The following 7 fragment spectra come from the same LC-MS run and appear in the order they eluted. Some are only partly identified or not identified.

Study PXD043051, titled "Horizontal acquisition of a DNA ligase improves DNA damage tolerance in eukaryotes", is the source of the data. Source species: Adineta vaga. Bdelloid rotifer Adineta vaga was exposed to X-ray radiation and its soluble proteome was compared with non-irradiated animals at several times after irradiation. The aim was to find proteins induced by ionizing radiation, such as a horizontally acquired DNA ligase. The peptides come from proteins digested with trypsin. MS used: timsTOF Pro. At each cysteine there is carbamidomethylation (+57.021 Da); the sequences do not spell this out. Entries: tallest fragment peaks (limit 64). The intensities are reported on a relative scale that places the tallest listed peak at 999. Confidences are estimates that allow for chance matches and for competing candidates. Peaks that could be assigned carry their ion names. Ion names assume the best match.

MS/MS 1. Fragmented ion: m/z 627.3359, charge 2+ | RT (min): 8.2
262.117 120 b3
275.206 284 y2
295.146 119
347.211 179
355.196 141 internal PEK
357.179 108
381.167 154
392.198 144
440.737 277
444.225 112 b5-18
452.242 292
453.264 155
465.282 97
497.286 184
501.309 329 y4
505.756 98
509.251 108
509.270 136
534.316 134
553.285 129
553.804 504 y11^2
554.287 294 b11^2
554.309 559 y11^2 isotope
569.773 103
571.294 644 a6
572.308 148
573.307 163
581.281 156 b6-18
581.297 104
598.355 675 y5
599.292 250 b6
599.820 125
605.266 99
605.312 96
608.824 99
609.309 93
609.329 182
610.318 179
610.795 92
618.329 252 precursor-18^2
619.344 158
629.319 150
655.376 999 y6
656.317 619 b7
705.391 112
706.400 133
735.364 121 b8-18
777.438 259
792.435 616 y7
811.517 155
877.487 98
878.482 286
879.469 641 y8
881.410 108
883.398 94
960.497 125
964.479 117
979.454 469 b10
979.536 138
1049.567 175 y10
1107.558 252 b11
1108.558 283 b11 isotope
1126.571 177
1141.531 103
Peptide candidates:
#1 FGGLSHGPPEKK 99%

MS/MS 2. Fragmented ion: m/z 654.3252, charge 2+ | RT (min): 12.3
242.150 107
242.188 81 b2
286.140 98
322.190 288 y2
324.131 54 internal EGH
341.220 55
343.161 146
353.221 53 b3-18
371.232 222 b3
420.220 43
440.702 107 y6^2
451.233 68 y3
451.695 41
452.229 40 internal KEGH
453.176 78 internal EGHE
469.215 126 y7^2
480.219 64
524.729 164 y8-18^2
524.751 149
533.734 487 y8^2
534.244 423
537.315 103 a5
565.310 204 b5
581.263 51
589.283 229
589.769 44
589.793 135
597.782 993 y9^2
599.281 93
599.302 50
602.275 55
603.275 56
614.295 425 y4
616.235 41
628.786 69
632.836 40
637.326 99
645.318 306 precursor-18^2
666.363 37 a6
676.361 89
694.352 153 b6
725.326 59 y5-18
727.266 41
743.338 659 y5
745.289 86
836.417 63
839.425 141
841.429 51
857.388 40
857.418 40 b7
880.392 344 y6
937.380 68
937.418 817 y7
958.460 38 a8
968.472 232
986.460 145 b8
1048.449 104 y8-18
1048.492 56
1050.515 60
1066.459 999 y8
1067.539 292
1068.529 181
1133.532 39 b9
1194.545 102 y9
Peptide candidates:
#1 LKEGHEYEFR 99%

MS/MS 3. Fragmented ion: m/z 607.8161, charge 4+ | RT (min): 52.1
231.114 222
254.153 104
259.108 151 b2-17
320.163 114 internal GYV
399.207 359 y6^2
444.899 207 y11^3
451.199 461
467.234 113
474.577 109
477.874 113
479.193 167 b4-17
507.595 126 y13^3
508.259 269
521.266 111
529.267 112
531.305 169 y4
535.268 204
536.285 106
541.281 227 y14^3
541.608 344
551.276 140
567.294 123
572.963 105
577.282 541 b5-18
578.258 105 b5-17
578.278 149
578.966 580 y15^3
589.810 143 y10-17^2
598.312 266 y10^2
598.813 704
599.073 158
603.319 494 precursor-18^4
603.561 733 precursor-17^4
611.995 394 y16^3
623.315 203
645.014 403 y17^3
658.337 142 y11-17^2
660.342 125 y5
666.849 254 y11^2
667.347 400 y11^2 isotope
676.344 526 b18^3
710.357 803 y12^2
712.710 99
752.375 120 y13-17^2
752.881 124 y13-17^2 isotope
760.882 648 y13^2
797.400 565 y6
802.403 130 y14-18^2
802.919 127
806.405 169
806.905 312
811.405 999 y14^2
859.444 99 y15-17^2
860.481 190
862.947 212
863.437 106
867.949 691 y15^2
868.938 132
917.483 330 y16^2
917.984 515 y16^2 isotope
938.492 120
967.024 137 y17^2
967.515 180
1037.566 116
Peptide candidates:
#1 QFGYVVLTTSHGILDHEEARR 99%

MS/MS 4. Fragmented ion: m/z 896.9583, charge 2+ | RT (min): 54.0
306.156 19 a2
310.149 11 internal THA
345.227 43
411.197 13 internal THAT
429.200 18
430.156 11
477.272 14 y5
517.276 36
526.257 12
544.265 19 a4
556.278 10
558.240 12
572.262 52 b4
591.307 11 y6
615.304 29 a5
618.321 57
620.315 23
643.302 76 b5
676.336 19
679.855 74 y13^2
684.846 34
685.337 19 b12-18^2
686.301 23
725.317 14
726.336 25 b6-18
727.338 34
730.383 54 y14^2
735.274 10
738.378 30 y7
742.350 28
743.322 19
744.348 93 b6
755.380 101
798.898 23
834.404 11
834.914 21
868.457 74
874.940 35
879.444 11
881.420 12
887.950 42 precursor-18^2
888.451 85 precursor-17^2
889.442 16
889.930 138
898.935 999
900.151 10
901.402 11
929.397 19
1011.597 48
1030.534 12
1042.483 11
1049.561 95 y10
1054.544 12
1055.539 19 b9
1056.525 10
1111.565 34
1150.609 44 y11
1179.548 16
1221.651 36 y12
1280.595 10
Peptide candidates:
#1 WFTHATPTLFNAGTTK 99%

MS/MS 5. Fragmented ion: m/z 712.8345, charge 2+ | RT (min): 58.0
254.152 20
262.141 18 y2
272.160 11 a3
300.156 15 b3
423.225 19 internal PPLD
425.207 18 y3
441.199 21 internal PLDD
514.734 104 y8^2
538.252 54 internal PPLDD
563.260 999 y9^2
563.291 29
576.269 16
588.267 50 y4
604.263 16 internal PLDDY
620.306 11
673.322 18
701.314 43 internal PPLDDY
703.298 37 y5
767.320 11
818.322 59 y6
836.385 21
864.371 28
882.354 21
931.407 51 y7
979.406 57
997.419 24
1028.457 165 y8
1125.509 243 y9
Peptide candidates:
#1 EGIPPLDDYYDK 99%

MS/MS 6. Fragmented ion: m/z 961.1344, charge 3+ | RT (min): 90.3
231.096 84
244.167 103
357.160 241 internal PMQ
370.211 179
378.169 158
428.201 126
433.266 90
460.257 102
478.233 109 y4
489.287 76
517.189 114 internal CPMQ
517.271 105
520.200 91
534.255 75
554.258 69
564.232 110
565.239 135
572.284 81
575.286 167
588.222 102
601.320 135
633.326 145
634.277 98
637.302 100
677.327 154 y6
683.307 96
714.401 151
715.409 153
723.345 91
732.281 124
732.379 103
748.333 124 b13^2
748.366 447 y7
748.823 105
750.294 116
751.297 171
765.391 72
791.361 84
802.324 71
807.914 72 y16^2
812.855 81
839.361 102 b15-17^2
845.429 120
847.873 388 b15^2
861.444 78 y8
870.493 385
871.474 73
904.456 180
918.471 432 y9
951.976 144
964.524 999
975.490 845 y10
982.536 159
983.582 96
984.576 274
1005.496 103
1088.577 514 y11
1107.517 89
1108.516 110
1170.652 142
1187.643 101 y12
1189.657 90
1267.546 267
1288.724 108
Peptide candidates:
#1 LFAKTCTGDLCPMQAVIGGIAAQEAMK 45%
#2 LFAKTCTGDLCPMQAVLGGIAAQEAMK 45%
Another precursor seems to contribute: TEFADGEWIGVILDEPK, charge 2, m/z 959.98; its peaks: 231.10 b2, 564.23 b5, 601.32 y5, 714.40 y6, 750.29 b7, 870.49 y8

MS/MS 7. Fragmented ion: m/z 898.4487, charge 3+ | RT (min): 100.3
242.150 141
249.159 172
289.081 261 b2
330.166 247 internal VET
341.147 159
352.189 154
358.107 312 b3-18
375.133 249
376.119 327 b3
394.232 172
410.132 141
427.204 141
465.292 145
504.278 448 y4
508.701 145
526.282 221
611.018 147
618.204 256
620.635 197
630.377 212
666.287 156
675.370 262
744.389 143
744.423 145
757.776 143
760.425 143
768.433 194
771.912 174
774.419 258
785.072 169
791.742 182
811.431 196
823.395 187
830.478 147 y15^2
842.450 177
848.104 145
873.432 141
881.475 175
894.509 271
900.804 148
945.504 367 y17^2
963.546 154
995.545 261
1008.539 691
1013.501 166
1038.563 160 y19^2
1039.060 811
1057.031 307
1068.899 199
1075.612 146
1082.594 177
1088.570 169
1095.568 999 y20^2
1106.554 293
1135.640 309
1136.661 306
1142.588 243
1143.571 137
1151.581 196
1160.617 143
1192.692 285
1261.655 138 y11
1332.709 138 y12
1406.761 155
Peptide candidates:
#1 (+42.01)-MDSQNSVETLTIALIDTLSDKNDK 90%